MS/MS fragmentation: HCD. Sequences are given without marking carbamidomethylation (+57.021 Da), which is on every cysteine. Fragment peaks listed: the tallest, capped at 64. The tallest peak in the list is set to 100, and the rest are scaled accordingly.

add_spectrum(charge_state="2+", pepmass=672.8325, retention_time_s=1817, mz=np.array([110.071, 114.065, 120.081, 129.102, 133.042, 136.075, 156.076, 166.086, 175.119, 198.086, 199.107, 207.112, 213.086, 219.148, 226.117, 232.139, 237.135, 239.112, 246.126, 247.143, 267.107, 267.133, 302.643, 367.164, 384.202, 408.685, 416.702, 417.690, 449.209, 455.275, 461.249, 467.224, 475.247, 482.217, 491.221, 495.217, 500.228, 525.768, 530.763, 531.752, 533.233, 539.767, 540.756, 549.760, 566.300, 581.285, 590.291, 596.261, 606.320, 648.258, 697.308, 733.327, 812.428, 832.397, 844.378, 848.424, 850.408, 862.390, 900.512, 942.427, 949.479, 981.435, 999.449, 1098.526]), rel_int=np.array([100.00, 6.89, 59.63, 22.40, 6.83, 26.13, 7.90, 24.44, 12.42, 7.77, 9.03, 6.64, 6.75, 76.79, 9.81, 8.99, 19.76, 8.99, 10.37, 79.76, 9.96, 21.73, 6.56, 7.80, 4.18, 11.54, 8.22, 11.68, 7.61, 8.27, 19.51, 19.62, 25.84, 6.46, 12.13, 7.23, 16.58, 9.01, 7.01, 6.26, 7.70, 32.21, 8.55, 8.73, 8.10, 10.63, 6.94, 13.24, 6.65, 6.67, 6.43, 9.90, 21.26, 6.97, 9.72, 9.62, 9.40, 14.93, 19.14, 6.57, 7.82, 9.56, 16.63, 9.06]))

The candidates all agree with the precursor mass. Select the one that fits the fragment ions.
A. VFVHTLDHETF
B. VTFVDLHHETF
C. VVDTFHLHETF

Answer: A (VFVHTLDHETF). A count of matched b and y ions gives 15 for A, 8 for B and 8 for C.

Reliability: 0.99
Explained peaks: 110.071 -> imm. H; 120.081 -> imm. F; 166.086 -> y1; 219.148 -> a2; 237.135 -> VH internal; 239.112 -> HT internal; 247.143 -> b2; 267.107 -> HE internal; 267.133 -> y2; 384.202 -> FVH internal; 467.224 -> HTLD internal; 475.247 -> b8^2; 491.221 -> y8-H2O^2; 495.217 -> LDHE internal; 500.228 -> y8^2; 530.763 -> b9-H2O^2; 533.233 -> y4; 539.767 -> b9^2; 540.756 -> y9-H2O^2; 549.760 -> y9^2; 581.285 -> b10-H2O^2; 590.291 -> b10^2; 648.258 -> y5; 812.428 -> b7; 844.378 -> y7-H2O; 862.390 -> y7; 949.479 -> b8; 981.435 -> y8-H2O; 999.449 -> y8; 1098.526 -> y9